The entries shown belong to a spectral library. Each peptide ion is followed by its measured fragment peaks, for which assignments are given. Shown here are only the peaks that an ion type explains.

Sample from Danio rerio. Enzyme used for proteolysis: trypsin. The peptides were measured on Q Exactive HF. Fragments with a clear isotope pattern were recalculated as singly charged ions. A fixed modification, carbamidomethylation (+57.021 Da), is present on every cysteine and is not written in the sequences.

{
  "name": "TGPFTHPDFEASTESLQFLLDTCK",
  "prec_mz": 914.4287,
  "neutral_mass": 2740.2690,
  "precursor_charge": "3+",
  "mz_values": [896.455, 636.303, 1024.513, 523.219, 749.388, 1287.549, 1200.536, 1007.491, 1129.499, 408.192, 1586.683, 1137.588, 1224.639, 641.307, 307.143, 1269.551, 1353.674, 1000.452, 1517.652, 300.121, 1006.508, 242.150, 213.087, 214.155, 201.123, 233.165, 261.161, 505.208, 1207.598, 1158.546, 318.131, 685.802],
  "intensity_values": [100, 70, 68, 61, 61, 60, 56, 49, 38, 36, 35, 27, 26, 24, 21, 18, 13, 11, 11, 11, 10, 9, 9, 9, 9, 8, 7, 7, 6, 6, 6, 5],
  "assignment": ["y7", "y5", "y8", "y4", "y6", "b12", "b11", "y8-17", "b10", "y3", "b15-18", "y9", "y10", "b6", "y2", "b12-18", "y11", "b9", "b14", "STE-18 internal", "y8-18", "LQ internal", "PD internal", "LQ-28 internal", "SL internal", "FL-28 internal", "FL internal", "y4-18", "y10-17", "b21-18^2", "STE internal", "b13-18^2"]
}
Confidence: firm

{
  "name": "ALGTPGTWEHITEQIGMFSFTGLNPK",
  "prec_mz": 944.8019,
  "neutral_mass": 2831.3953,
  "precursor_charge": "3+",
  "mz_values": [1198.595, 863.466, 1010.531, 1669.815, 1311.674, 776.432, 343.199, 244.166, 629.366, 1245.623, 242.151, 358.210, 528.317, 758.417, 325.186, 1237.092, 1503.723, 1141.570, 846.423, 341.183],
  "intensity_values": [100, 48, 48, 27, 22, 18, 18, 17, 15, 15, 15, 13, 11, 10, 8, 8, 8, 7, 7, 6],
  "assignment": ["y11", "y8", "y9", "y15", "y12", "y7", "b4", "y2", "y6", "y22^2", "b3", "y3", "y5", "y7-18", "b4-18", "y22-17^2", "b14-18", "y10", "b16^2", "y3-17"]
}
Confidence: firm